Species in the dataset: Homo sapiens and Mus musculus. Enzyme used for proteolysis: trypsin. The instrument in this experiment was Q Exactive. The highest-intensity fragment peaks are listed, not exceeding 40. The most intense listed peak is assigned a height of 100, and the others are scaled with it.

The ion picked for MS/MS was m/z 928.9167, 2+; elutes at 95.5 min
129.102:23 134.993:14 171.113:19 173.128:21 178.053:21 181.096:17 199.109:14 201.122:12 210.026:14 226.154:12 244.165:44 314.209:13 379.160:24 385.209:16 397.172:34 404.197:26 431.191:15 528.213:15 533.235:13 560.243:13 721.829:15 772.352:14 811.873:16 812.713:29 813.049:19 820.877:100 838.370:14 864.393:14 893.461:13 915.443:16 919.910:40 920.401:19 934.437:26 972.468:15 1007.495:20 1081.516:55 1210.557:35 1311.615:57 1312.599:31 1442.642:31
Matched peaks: y1-H2O+ 129.102 | int(PT-CO) 171.113 | int(PT-H2O) 181.096 | int(PT) 199.109 | y2-H2O+ 226.154 | y2+ 244.165 | b4-H2O+ 397.172 | y3+ 404.197 | b5-H2O+ 528.213 | y4+ 533.235 | y11++ 721.829 | y12++ 772.352 | y13-H2O++ 811.873 | y13++ 820.877 | y14++ 864.393 | prec-H2O++ 919.910 | prec-NH3++ 920.401 | y7+ 934.437 | y8+ 1081.516 | y9+ 1210.557 | y10+ 1311.615 | y11+ 1442.642
First choice: ESPTMTEFLC(+57.02)KEC(+57.02)PK (very strong, 99%)
Molecular formula: C78H125N19O27S3; Precursor mass error: +1.8 ppm; Bonds covered: 11 of 14; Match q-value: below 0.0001; Order not fixed by the main ion series: L9-K11, P14-K15